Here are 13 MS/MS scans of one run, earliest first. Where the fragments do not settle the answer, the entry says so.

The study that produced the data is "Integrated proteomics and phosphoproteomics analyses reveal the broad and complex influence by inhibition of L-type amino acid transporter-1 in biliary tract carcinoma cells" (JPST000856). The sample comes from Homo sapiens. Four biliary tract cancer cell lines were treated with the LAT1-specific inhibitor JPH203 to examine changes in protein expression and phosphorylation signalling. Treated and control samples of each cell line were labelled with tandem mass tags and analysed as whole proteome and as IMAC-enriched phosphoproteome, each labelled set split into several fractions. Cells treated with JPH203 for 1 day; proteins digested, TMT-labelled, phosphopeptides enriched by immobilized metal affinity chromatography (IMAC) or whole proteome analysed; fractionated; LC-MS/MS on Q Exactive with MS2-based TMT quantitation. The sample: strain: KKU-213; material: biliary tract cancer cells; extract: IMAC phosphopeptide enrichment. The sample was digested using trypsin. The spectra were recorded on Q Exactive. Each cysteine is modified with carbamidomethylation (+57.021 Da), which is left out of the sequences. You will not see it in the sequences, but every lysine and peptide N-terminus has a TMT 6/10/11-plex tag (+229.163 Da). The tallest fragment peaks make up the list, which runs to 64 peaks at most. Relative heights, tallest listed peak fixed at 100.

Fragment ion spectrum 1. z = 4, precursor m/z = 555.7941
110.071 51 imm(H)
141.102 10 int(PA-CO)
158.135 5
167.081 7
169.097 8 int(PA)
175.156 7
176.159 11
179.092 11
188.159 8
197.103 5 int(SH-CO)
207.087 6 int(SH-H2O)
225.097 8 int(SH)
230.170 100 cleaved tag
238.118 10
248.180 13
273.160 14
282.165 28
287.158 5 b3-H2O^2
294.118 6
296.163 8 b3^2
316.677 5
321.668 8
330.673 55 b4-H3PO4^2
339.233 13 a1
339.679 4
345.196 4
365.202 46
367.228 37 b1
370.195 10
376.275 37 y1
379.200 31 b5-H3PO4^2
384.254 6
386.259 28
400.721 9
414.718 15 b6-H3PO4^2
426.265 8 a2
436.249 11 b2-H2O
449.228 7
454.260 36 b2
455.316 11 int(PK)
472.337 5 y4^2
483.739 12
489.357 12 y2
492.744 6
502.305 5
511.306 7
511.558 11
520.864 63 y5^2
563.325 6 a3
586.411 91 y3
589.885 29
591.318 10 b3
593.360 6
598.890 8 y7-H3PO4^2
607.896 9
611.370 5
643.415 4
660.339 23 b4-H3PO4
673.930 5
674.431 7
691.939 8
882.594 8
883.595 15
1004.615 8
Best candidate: HSHS(ph)PASS(ph)PKPLK
Match confidence: good
Alternatives: HSHS(ph)PAS(ph)SPKPLK, speculative
Molecular formula: C84[13C]12H159N22[15N]3O30P2; Precursor neutral mass: 2219.147 Da; Order taken from the database: S4-S8

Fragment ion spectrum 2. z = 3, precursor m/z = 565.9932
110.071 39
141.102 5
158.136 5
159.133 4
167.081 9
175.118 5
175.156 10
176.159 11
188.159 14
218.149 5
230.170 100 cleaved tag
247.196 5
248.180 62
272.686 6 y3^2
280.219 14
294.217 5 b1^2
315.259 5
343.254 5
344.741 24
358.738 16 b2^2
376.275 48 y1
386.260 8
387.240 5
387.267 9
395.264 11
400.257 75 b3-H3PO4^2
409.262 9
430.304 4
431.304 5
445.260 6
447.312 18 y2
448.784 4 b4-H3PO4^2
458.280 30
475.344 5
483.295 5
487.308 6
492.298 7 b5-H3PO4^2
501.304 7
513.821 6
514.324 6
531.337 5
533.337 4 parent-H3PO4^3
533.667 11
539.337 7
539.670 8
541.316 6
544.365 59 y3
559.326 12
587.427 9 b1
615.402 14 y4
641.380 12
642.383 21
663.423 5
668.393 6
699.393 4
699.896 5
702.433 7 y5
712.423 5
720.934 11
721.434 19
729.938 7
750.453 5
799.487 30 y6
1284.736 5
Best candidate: KET(ph)PSAPAK
Match confidence: firm
Molecular formula: C64[13C]12H130N14[15N]3O23P; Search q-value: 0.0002; Precursor neutral mass: 1694.958 Da; Order taken from the database: none

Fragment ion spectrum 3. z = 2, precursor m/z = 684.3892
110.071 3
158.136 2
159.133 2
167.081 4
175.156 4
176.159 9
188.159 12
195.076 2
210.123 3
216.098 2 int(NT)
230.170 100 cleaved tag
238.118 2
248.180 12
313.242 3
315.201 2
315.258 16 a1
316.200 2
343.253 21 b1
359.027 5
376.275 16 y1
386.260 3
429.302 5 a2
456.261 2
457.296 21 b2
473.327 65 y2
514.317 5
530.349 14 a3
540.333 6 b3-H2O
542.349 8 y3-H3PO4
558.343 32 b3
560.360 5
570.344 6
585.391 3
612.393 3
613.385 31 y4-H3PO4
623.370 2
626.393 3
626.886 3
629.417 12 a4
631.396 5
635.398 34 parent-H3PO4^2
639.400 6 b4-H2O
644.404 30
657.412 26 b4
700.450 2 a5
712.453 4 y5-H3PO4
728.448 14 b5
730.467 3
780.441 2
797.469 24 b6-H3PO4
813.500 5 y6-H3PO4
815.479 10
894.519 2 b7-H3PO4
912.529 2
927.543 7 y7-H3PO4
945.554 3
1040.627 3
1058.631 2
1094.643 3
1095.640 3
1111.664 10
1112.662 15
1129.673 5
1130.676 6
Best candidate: LNTVAS(ph)PK
Match confidence: firm
Molecular formula: C52[13C]8H105N12[15N]2O19P; Precursor neutral mass: 1366.764 Da; Order taken from the database: none

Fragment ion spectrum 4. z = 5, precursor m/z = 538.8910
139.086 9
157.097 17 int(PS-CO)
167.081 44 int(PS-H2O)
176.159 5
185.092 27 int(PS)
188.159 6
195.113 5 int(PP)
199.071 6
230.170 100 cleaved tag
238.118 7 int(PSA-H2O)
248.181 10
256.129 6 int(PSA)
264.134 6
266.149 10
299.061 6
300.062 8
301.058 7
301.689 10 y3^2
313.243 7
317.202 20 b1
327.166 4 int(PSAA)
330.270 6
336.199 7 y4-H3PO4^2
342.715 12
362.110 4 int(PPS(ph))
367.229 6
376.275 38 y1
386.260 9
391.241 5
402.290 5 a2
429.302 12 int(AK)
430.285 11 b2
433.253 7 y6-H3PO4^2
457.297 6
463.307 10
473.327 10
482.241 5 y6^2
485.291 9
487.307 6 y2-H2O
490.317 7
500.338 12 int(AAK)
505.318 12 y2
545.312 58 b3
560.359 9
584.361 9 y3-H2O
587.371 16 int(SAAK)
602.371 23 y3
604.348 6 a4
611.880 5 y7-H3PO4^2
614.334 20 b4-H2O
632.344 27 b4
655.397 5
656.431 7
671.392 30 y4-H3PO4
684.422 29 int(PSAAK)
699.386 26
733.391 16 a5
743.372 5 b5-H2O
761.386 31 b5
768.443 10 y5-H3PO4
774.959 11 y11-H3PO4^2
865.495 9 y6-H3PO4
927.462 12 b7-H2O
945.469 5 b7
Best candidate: SLDSEPSVPSAAKPPS(ph)PEK
Match confidence: firm
Molecular formula: C107[13C]12H196N24[15N]3O40P; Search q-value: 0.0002; Precursor neutral mass: 2689.419 Da; Order taken from the database: P6-S7, V8-K13, P14-S16

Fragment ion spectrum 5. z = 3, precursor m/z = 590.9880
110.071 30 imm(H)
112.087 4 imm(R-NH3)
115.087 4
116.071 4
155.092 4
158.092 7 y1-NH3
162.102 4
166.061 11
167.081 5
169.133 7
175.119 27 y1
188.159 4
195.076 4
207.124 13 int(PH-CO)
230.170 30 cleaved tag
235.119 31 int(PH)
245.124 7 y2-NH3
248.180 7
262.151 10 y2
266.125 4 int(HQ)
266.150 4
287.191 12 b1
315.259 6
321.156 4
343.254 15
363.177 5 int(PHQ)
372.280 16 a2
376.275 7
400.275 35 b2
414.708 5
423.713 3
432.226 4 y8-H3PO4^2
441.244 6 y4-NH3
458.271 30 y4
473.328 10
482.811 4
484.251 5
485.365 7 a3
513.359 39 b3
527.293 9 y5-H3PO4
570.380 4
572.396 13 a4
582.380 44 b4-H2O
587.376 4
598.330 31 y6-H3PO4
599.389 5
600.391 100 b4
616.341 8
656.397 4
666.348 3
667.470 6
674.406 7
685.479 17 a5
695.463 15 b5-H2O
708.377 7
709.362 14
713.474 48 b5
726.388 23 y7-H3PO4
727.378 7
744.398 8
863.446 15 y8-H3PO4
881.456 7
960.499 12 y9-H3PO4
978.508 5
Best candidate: GILSLPHQAS(ph)PVSR
Match confidence: firm
Molecular formula: C72[13C]4H129N21[15N]O24P; Precursor neutral mass: 1769.942 Da; Order taken from the database: P6-S10, P11-V12

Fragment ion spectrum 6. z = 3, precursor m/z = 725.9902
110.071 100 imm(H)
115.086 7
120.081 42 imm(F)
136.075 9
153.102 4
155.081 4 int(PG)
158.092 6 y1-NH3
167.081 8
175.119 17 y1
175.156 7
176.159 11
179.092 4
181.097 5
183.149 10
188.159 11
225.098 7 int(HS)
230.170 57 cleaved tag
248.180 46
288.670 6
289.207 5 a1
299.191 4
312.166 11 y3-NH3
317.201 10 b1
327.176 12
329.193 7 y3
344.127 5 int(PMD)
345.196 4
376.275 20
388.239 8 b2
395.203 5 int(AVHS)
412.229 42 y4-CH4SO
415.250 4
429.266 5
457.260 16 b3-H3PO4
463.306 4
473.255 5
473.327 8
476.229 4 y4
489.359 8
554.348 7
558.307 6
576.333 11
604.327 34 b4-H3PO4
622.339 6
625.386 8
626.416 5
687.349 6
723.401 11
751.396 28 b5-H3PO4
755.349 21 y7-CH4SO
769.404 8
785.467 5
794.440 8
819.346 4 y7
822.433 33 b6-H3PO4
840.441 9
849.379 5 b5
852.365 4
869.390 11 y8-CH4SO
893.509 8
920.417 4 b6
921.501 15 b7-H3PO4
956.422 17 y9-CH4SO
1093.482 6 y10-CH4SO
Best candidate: SAS(ph)FFAVHSNPMDM(ox)PGR
Match confidence: firm
Molecular formula: C88[13C]4H140N24[15N]O30PS2; Precursor neutral mass: 2174.949 Da; Order taken from the database: S3-F5, V7-N10, P11-D13, P15-G16

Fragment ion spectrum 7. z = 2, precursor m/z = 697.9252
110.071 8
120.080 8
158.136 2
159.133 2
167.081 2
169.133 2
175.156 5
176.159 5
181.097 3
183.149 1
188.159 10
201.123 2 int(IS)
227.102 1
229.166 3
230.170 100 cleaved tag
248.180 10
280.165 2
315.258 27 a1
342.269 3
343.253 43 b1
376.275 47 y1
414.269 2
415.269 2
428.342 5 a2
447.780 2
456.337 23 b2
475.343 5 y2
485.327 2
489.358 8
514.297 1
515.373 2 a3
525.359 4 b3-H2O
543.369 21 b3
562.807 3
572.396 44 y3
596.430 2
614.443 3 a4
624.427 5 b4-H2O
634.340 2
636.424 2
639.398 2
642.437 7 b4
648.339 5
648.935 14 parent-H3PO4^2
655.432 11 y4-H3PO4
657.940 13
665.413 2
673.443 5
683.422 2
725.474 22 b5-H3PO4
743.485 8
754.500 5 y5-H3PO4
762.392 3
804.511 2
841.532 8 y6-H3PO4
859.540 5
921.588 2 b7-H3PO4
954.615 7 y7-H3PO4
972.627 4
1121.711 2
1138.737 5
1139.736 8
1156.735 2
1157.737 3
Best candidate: IISVT(ph)PVK
Match confidence: firm
Molecular formula: C56[13C]8H114N11[15N]2O18P; Precursor neutral mass: 1393.836 Da; Order taken from the database: none

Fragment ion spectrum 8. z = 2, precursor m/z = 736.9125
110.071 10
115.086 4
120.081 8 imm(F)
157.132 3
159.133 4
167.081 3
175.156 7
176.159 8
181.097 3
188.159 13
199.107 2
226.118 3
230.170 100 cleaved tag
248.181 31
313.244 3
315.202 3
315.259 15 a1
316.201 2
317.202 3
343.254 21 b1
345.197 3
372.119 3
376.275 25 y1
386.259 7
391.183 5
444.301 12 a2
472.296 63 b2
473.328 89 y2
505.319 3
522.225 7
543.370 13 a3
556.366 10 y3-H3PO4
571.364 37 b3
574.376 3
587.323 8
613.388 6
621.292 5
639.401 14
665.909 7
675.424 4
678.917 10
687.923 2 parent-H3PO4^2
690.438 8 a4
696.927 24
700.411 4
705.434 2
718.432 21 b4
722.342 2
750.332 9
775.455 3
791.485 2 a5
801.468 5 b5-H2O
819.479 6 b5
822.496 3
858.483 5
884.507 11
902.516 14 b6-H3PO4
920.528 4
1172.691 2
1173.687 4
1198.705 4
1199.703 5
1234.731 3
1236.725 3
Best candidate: LEVFTT(ph)PK
Match confidence: good
Alternatives: LEVFT(ph)TPK, speculative
Molecular formula: C60[13C]8H112N11[15N]2O20P; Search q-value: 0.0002; Precursor neutral mass: 1471.810 Da; Order taken from the database: none

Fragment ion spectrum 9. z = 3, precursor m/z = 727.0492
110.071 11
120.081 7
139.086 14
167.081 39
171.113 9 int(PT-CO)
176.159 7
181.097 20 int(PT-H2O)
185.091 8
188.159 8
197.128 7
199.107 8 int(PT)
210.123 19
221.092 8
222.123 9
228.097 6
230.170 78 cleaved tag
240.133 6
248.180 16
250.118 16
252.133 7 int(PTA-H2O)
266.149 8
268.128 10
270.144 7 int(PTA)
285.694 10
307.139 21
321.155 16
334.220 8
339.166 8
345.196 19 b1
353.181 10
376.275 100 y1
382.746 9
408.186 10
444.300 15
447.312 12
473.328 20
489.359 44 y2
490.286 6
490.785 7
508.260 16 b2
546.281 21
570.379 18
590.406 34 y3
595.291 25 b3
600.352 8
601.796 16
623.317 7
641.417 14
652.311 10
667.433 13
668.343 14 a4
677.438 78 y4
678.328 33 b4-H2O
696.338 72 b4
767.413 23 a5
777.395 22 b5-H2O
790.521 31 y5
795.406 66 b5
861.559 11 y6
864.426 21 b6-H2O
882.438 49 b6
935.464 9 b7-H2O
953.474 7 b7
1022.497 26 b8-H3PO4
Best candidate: DYSTVSAS(ph)PTALSTLK
Match confidence: good
Alternatives: DYSTVSASPT(ph)ALSTLK, speculative
Molecular formula: C87[13C]8H158N19[15N]2O34P; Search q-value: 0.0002; Precursor neutral mass: 2178.126 Da; Order taken from the database: S8-T10

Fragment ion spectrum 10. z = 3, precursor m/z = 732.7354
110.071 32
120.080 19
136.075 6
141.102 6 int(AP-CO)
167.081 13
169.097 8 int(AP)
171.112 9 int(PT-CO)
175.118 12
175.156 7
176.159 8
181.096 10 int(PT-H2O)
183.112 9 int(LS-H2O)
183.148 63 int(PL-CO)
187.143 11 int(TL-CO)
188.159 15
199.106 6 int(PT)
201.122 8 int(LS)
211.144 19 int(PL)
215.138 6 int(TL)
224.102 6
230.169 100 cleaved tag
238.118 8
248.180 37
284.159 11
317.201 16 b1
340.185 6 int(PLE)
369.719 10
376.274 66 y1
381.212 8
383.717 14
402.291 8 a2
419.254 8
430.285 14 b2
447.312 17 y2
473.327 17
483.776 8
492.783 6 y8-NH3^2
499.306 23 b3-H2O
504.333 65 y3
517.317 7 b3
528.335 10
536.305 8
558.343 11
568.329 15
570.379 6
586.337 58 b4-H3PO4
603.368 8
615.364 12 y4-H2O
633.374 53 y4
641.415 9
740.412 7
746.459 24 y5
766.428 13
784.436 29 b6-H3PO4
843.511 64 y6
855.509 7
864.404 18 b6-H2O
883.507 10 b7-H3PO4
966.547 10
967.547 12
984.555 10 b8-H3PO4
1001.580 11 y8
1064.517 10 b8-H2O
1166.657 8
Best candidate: SLSS(ph)PTVTLSAPLEGAK
Match confidence: good
Molecular formula: C88[13C]8H165N20[15N]2O33P; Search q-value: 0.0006; Precursor neutral mass: 2195.184 Da; Order taken from the database: S4-L9, S10-A11

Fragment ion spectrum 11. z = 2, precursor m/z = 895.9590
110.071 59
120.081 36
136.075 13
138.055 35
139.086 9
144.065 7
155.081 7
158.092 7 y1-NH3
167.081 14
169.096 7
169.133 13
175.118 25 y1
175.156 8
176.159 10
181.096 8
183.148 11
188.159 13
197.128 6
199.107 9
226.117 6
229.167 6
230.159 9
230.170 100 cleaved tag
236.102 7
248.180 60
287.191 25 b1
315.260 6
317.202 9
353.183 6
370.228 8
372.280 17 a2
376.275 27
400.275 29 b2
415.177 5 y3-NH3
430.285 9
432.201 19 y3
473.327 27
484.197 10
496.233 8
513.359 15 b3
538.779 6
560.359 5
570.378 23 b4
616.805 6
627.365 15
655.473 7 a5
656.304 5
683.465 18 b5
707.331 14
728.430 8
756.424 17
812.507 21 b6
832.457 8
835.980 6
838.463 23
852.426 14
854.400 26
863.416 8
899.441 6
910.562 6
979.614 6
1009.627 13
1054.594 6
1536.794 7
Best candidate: GLLGLEPVPSS(ph)PCR
Match confidence: fair
Alternatives: GLLGLEPVPS(ph)SPCR, speculative
Precursor neutral mass: 1789.903 Da

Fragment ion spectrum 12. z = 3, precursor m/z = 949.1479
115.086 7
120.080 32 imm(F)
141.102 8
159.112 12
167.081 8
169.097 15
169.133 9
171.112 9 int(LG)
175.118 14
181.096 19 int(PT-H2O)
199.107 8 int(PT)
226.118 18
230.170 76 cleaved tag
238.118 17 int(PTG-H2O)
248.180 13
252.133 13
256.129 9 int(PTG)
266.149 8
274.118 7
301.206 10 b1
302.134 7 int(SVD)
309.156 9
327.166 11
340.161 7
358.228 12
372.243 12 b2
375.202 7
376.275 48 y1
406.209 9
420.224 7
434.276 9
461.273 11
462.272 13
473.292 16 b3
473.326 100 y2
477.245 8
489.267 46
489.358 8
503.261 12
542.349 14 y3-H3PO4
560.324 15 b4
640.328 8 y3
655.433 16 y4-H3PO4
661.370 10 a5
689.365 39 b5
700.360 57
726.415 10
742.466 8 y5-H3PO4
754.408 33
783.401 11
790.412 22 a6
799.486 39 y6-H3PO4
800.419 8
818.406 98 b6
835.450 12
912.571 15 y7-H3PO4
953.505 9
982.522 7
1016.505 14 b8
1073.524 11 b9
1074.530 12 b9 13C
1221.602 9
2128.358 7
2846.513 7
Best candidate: AATSEEPTGFSVDSNLLGSLS(ph)PK
Match confidence: firm
Molecular formula: C115[13C]8H200N27[15N]2O45P; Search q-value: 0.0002; Precursor neutral mass: 2844.422 Da; Order taken from the database: P7-T8, F10-L20

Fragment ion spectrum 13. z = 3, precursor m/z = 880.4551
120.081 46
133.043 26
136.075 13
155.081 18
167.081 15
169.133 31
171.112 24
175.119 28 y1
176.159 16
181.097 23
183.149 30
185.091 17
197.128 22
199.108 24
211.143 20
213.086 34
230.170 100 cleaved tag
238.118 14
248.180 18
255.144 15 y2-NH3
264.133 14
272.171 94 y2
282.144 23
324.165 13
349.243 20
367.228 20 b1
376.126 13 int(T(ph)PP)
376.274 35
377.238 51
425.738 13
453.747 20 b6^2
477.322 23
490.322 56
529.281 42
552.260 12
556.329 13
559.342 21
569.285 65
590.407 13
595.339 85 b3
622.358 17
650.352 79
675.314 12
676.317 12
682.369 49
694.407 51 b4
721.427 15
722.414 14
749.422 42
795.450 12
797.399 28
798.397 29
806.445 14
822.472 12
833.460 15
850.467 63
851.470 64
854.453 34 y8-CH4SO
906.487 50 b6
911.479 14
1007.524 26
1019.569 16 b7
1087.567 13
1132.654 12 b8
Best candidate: HLDVPDIIIT(ph)PPTPTGM(ox)MLPR
Match confidence: tentative
Alternatives: HLDVPDIIITPPTPT(ph)GM(ox)MLPR, speculative; HLDVPDIIITPPT(ph)PTGM(ox)MLPR, speculative; HLDVPDIIITPPT(ph)PTGMM(ox)LPR, speculative
Precursor neutral mass: 2638.343 Da